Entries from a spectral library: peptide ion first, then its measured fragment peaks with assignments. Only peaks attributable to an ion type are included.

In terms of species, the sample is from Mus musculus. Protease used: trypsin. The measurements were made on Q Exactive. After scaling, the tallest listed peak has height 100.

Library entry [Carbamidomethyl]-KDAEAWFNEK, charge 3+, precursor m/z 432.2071
    [147.113, 12] "y_1"
    [159.092, 100] "immonium W"
    [186.124, 10] "b_1"
    [187.087, 21] "y_3-NH3^2"
    [201.087, 11] "internal AE"
    [258.145, 23] "y_2-H2O"
    [262.119, 15] "internal FN"
    [276.156, 16] "y_2"
    [301.150, 20] "b_2"
    [353.664, 14] "y_5-NH3^2"
    [355.161, 9] "b_3-NH3"
    [372.188, 18] "b_3"
    [373.172, 19] "y_3-NH3"
    [390.199, 34] "y_3"
    [501.230, 13] "b_4"
    [537.267, 81] "y_4"
    [572.267, 16] "b_5"
    [723.345, 17] "y_5"
    [794.381, 9] "y_6"
Reliability: fairly high, 85%